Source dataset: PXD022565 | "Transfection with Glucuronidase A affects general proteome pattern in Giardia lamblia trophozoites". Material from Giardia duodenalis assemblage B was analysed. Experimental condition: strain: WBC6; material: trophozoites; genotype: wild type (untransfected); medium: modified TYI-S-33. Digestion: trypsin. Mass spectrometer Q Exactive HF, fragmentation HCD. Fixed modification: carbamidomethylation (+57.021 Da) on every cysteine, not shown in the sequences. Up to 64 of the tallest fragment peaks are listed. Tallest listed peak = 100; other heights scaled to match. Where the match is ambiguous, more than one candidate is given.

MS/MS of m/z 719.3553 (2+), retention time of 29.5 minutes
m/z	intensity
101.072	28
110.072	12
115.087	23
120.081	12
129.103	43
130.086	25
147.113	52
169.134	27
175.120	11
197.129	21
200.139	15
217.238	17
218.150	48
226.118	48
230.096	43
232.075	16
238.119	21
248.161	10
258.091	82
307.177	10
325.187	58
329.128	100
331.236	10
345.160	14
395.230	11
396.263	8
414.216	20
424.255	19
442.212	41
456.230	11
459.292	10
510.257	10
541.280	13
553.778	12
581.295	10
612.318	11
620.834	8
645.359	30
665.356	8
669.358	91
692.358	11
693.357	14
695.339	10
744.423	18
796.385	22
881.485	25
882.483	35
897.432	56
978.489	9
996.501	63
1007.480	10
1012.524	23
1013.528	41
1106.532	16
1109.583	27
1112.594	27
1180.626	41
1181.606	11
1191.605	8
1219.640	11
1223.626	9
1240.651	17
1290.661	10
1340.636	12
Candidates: {"PCAIVTTNADFTK": "99%"}
Chemical formula: C62H100N16O21S; Calculated monoisotopic mass: 1436.6970 Da; Error: -0.6 ppm; Share of listed intensity explained: 46%; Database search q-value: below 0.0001; Precursor neutral mass: 1436.696 Da
Peaks accounted for: 329.128 (b3+) | 258.091 (b2+) | 996.501 (y9+) | 897.432 (y8+) | 147.113 (y1+) | 129.103 (y1-H2O+) | 230.096 (a2+) | 1180.626 (y11+) | 442.212 (b4+) | 1109.583 (y10+) | 130.086 (y1-NH3+) | 796.385 (y7+) | 414.216 (a4+) | 232.075 (int CA) | 345.160 (int CAI) | 541.280 (b5+) | 120.081 (imm(F)) | 395.230 (y3+) | 510.257 (y4+) | 695.339 (y6+) | 581.295 (y5+) | 248.161 (y2+) | 978.489 (y9-H2O+)
Further peaks fit a co-eluting peptide: VPQVMHVGEGALAK, 2+, precursor 718.39. Ions: 197.129 (b2+) | 218.150 (y2+) | 325.187 (b3+) | 331.236 (y3+) | 424.255 (b4+) | 459.292 (y5+) | 645.359 (y7+) | 692.358 (b6+) | 744.423 (y8+) | 881.485 (y9+) | 1012.524 (y10+)